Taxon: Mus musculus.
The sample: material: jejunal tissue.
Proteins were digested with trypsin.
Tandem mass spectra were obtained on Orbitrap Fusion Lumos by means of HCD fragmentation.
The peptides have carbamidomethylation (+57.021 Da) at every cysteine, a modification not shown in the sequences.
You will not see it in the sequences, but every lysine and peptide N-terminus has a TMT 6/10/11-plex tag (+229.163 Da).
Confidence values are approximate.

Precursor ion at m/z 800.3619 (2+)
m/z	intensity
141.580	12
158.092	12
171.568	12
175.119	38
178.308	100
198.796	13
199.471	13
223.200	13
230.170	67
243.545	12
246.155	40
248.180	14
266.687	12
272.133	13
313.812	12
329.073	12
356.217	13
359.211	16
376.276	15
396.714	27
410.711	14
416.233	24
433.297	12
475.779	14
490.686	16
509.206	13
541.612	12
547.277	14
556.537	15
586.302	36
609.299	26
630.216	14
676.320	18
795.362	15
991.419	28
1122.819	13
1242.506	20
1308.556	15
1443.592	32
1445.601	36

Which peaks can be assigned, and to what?
175.119 y1 +R; 246.155 y2 +A; 609.299 y5 +FSE; 795.362 y7 +GE; 359.211 b1 +E; 416.233 b2 +G; 547.277 b3 +M; 676.320 b4 +E; 991.419 b7 +EGE; 158.092 y1-NH3; 230.170 cleaved tag

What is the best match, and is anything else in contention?
1. EGMEEGEFSEAR [0.99]

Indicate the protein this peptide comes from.
Tubulin alpha-1A chain (Tuba1a, P68369), residues 411 to 422 (not unique: other genes encoding it, 6).

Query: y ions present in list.
y1, y2, y5 and y7.